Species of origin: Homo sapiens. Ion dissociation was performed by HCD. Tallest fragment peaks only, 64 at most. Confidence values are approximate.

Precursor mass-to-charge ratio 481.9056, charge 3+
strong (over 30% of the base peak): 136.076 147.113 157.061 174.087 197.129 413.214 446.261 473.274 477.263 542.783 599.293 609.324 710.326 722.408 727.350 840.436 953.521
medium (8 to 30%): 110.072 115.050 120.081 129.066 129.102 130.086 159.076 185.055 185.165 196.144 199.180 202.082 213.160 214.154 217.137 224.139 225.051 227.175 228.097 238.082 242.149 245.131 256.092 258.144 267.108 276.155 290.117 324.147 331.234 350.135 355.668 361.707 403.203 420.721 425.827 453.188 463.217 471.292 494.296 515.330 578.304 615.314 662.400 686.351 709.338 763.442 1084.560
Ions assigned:
840.436 y6
599.293 y4
727.350 y5
413.214 y3
953.521 y7
710.326 y5-17
147.113 y1
477.263 y7^2+
174.087 a2
542.783 y8^2+
202.082 b2
217.137 int. ML-28
324.147 int. WH
420.721 y6^2+
578.304 y9^2+
214.154 int. LQ-28
129.102 y1-18
709.338 y5-18
290.117 int. SAM
276.155 y2
355.668 y5-17^2+
245.131 int. ML
130.086 y1-17
258.144 y2-18
199.180 int. LL-28
267.108 int. HE
242.149 int. LQ
403.203 int. SAML
110.072 imm(H)
159.076 int. SA
1084.560 y8
453.188 int. WHE
185.055 b2-17
227.175 int. LL
ID: NSSAMLLQWHEK
Posterior probability: 0.99
Mods: none; Chemical formula: C63H98N18O19S; Matched intensity: 57%; Protein match: Actin-related protein 2/3 complex subunit 5 (ARPC5, O15511); Location: 120-131; Protein's organism: Homo sapiens